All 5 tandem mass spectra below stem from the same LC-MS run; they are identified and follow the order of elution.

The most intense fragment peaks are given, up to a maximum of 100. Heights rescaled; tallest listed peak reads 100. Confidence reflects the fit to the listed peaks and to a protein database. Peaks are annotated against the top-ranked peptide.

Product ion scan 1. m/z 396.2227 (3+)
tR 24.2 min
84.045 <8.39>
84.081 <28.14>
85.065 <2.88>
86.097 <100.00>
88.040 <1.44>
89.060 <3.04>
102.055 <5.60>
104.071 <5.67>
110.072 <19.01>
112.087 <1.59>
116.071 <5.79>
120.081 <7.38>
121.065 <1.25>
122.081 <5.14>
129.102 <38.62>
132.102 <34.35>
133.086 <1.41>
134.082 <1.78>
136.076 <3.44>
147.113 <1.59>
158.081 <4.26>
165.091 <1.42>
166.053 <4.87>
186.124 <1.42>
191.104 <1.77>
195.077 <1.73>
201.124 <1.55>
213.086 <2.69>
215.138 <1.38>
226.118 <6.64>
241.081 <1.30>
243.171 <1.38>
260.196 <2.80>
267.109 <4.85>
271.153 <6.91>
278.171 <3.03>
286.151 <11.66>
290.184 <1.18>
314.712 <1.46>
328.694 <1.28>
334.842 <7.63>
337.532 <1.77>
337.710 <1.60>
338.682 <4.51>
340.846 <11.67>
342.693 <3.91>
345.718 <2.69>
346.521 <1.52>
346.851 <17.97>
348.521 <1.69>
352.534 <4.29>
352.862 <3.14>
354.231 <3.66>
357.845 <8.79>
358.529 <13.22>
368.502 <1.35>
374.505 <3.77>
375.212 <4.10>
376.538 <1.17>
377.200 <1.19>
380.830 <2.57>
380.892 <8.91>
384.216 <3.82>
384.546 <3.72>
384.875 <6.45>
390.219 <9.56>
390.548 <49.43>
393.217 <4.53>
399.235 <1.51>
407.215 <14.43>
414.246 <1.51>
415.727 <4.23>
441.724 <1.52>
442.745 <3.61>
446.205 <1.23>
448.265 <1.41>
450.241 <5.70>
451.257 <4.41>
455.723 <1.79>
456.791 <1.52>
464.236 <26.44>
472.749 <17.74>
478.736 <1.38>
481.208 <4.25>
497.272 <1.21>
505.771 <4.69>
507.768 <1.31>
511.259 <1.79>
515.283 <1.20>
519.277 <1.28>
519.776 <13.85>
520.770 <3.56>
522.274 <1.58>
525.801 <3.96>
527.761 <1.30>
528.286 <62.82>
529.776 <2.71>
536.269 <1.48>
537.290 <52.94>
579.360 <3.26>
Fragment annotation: {"y1+ +L": 132.102, "y2+ +K": 260.196, "y7++": 451.257, "b2+ +RE": 286.151, "b3+ +I": 399.235, "b4++ +R": 278.171, "b5++ +E": 342.693, "b6++ +E": 407.215, "b7++ +N": 464.236, "b8++ +K": 528.286, "y2-NH3+": 243.171, "y7-NH3++": 442.745, "b7-NH3++": 455.723, "b8-H2O++": 519.277, "parent-H2O+++": 390.219, "parent-NH3+++": 390.548, "Imm-E-H2O": 84.045, "Imm-K-NH3": 84.081, "Imm-L/I": 86.097, "Imm-E": 102.055, "Imm-R-NH3": 112.087}
First choice: REIREENKL (0.99)
Theoretical neutral mass: 1185.6466 Da; Matched intensity: 48%; From protein: Abnormal spindle-like microcephaly-associated protein (ASPM, Q8IZT6)

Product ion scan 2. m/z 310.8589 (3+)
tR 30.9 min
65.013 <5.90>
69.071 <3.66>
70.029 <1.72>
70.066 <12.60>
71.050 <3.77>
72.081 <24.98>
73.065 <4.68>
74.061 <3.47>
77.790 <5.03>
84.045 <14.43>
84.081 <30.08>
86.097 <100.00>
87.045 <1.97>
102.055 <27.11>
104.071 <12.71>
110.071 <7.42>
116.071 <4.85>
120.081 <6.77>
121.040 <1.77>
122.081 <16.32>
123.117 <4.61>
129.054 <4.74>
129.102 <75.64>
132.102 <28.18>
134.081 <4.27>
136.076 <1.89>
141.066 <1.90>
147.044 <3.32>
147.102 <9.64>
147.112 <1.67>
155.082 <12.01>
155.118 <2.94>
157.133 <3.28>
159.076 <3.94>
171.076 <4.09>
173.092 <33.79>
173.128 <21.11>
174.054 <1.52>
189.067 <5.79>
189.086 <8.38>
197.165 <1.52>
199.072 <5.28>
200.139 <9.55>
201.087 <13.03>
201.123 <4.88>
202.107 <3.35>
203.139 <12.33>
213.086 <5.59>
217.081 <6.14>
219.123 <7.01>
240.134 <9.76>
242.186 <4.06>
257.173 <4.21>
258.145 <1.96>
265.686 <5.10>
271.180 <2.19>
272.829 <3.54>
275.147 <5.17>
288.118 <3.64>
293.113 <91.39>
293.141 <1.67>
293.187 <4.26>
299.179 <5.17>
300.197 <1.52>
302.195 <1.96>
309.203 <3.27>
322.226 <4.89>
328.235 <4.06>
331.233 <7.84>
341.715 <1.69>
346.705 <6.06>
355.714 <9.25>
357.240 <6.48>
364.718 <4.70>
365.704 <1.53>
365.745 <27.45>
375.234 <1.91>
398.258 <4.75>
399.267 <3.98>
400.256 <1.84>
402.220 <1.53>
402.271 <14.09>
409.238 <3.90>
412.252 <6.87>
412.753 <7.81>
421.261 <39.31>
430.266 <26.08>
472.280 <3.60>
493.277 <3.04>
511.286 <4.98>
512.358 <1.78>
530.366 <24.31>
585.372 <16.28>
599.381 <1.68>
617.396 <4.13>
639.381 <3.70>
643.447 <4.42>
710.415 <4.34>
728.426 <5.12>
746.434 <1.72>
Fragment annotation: {"y1+ +L": 132.102, "y2+ +A": 203.139, "y3+ +K": 331.233, "y4+ +A": 402.271, "y5+ +K": 530.366, "y5++": 265.686, "y6+ +L": 643.447, "y6++": 322.226, "y7++ +S": 365.745, "y8++ +E": 430.266, "b2+ +AE": 201.087, "b3+ +S": 288.118, "b7+": 728.426, "b7++": 364.718, "y5-NH3++": 257.173, "y8-H2O++": 421.261, "b5-H2O+": 511.286, "b7-H2O+": 710.415, "b7-H2O++": 355.714, "a2+": 173.092, "internal KAK": 328.235, "internal SLKA": 400.256, "Imm-E-H2O": 84.045, "Imm-K-NH3": 84.081, "Imm-L/I": 86.097, "Imm-E": 102.055}
First choice: AESLKAKAL (0.99)
Theoretical neutral mass: 929.5546 Da; Matched intensity: 45%; From protein: Proline and serine-rich protein 3 (PROSER3, Q2NL68)

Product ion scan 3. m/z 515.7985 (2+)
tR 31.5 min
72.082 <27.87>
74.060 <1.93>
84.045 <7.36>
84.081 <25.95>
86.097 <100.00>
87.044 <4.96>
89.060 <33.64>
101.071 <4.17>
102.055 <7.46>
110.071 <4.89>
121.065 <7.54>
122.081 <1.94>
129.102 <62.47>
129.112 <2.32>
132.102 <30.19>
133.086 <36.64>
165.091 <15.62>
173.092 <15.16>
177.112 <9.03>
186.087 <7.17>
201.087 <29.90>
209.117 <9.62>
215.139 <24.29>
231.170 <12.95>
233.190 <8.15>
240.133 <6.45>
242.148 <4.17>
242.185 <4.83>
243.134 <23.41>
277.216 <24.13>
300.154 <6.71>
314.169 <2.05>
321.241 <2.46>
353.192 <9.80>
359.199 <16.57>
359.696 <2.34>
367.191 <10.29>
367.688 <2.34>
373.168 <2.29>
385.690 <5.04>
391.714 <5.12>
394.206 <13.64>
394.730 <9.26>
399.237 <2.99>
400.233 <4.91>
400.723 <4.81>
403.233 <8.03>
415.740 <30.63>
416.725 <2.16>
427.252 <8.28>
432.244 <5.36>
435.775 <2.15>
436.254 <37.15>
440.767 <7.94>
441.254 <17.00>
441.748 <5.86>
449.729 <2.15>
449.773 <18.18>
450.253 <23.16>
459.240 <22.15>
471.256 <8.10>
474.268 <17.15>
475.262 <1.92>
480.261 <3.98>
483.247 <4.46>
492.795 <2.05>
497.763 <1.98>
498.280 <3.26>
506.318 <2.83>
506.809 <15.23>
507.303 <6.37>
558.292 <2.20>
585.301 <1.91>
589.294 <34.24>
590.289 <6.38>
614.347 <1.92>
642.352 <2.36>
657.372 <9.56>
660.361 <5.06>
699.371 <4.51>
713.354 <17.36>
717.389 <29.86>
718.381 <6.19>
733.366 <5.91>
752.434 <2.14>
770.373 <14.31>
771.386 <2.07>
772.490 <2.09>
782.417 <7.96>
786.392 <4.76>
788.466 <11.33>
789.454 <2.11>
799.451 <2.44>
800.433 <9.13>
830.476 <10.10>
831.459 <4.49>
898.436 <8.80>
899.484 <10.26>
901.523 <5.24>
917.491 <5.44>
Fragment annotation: {"y1+ +L": 132.102, "y2+ +V": 231.170, "y6+": 660.361, "y7+ +K": 788.466, "y7++": 394.730, "y8+ +E": 917.491, "b2+ +LE": 243.134, "b5+ +KRD": 642.352, "b6+ +G": 699.371, "b7+ +T": 800.433, "b7++": 400.723, "b8+ +V": 899.484, "b8++": 450.253, "b7-H2O+": 782.417, "b7-H2O++": 391.714, "b8-H2O++": 441.254, "a2+": 215.139, "internal KRD": 400.233, "Imm-V": 72.082, "Imm-T": 74.060, "Imm-E-H2O": 84.045, "Imm-K-NH3": 84.081, "Imm-L/I": 86.097, "Imm-E": 102.055, "Imm-R": 129.112}
First choice: LEKRDGTVL (0.99)
Theoretical neutral mass: 1029.5819 Da; Matched intensity: 34%; From protein: Protein N-lysine methyltransferase METTL21D (VCPKMT, Q9H867)
Likely also present: AEIKDGERL, 2+, precursor 515.78. Ions: b2+ 201.087, b3+ 314.169, y4+ 474.268, y5+ 589.294, y6+ 717.389, y7+ 830.476

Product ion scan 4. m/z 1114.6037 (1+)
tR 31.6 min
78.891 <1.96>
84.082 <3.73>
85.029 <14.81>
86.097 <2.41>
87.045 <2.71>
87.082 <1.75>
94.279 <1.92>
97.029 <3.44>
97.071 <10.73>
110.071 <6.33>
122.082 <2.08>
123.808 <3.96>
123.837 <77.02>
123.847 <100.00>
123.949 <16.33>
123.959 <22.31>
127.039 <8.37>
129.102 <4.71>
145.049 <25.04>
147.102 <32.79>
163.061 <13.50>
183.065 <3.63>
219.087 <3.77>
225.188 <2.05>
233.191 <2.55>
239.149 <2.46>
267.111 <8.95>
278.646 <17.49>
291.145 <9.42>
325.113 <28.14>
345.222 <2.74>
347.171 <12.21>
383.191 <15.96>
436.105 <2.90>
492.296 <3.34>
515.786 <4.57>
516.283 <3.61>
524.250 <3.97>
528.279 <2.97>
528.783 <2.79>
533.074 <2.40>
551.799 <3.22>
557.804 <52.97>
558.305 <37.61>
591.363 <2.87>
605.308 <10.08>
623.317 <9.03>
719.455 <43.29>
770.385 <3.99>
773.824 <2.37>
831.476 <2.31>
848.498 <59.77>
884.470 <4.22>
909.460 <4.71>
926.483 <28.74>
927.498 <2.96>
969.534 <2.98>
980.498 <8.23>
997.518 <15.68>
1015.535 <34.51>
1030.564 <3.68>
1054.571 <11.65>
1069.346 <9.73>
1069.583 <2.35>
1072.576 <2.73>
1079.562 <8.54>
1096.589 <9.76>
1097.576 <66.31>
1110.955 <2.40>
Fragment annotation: {"y3+ +RAV": 345.222, "y4+ +F": 492.296, "y5+ +V": 591.363, "y6+ +K": 719.455, "y7+ +E": 848.498, "b2+ +HE": 267.111, "b4+ +EK": 524.250, "b5+ +V": 623.317, "b6+ +F": 770.385, "b7+ +R": 926.483, "b8+ +A": 997.518, "y7-NH3+": 831.476, "b5-H2O+": 605.308, "b7-NH3+": 909.460, "b8-NH3+": 980.498, "a8+": 969.534, "parent-H2O+": 1096.589, "parent-NH3+": 1097.576, "Imm-K-NH3": 84.082, "Imm-H": 110.071}
First choice: HEEKVFRAV (0.99)
Theoretical neutral mass: 1113.5931 Da; Matched intensity: 32%; From protein: Coatomer subunit delta (ARCN1, P48444)

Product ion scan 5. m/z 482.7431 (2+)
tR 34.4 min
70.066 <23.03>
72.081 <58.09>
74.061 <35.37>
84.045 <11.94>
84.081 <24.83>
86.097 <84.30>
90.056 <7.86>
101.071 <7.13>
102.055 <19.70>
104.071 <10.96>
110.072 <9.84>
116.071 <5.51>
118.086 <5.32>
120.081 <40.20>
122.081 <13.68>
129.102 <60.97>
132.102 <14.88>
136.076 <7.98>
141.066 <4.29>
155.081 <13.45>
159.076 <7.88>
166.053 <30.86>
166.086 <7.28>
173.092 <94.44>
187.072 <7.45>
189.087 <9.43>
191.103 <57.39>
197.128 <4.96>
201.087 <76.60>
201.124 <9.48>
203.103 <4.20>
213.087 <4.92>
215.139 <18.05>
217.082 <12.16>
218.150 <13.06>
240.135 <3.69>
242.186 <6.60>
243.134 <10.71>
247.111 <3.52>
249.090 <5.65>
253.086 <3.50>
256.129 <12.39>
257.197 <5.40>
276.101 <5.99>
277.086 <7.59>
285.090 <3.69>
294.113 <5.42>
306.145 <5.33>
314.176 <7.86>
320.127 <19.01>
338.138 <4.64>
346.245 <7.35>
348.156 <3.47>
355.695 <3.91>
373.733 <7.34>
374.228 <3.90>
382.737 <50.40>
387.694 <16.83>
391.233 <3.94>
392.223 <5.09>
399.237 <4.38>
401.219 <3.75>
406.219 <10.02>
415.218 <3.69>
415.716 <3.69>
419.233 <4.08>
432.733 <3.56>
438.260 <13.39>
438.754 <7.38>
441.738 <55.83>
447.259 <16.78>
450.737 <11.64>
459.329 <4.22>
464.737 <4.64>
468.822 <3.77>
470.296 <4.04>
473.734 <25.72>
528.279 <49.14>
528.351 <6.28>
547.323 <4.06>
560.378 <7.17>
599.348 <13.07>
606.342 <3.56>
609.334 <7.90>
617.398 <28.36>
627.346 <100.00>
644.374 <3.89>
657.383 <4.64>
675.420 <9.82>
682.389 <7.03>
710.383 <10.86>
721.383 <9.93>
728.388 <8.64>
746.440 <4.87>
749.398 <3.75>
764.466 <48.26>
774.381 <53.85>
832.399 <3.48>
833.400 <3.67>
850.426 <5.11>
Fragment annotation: {"y1+ +A": 90.056, "y2+ +T": 191.103, "y3+ +M[Oxidation]": 338.138, "b3+ +REL": 399.237, "b4+ +E": 528.279, "b5+ +V": 627.346, "b5++": 314.176, "b6+ +M[Oxidation]": 774.381, "b6++": 387.694, "y2-H2O+": 173.092, "y3-H2O+": 320.127, "b4-NH3++": 256.129, "b5-H2O+": 609.334, "b6-CH4SO+": 710.383, "a5+": 599.348, "parent-H2O++": 473.734, "Imm-V": 72.081, "Imm-T": 74.061, "Imm-E-H2O": 84.045, "Imm-L/I": 86.097, "Imm-E": 102.055}
First choice: RELEVM[Oxidation]TA (0.98)
Theoretical neutral mass: 963.4695 Da; Matched intensity: 43%; From protein: Nuclear mitotic apparatus protein 1 (NUMA1, Q14980)
Likely also present: AEFGTLKKA, 2+, precursor 482.78. Ions: b2+ 201.087, y2+ 218.150, y3+ 346.245, b3+ 348.156, y4+ 459.329, y5+ 560.378, y6+ 617.398, y7+ 764.466

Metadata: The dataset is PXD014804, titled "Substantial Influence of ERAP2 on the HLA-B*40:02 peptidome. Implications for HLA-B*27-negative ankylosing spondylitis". The sample originates from Homo sapiens. Conditions of this sample: strain: HMy2.C1R transfected with HLA-B*40:02; material: B lymphoblastoid cells; extract: HLA class I-bound peptides (W6/32 immunoaffinity, acid elution). Peptides analyzed as is, no protease digest. Tandem mass spectra were obtained on Q Exactive by means of HCD fragmentation.